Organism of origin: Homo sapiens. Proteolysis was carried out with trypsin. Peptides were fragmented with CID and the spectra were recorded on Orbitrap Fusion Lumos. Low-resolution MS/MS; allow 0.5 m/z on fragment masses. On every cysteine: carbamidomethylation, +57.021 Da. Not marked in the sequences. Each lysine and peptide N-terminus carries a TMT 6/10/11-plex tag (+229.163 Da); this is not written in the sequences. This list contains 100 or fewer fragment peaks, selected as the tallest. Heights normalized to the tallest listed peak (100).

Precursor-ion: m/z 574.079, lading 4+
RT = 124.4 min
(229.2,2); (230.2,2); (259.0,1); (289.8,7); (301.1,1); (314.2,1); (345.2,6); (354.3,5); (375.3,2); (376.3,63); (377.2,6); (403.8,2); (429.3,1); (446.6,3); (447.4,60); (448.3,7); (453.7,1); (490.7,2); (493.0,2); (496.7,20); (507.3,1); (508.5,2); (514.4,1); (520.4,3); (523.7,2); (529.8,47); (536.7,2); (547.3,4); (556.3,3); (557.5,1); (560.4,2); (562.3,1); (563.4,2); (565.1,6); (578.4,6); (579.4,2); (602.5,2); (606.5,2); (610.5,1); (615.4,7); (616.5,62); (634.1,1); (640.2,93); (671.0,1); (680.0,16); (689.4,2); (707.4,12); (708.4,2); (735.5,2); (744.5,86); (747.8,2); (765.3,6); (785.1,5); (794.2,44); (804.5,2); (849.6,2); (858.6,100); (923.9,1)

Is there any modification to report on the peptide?
No modifications to list.

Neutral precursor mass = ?
The calculation (m/z − 1.00728) × 4 returns 2292.287 Da.

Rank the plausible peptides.
KLEGELTEEVEMAK - high

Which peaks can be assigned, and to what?
y1: 376.3
y2: 447.4
y3: 578.4
y3++: 289.8
y4: 707.4
y4++: 354.3
y5++: 403.8
y9++: 640.2
b6++: 565.1
b7++: 615.4
b8++: 680.0
b9++: 744.5
b10++: 794.2
b11++: 858.6
y3-H2O: 560.4
y4-H2O: 689.4
y1 13C: 377.2
y2 13C: 448.3
y3 13C: 579.4
y4 13C: 708.4

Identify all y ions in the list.
y1, y2, y3, y4, y5 and y9.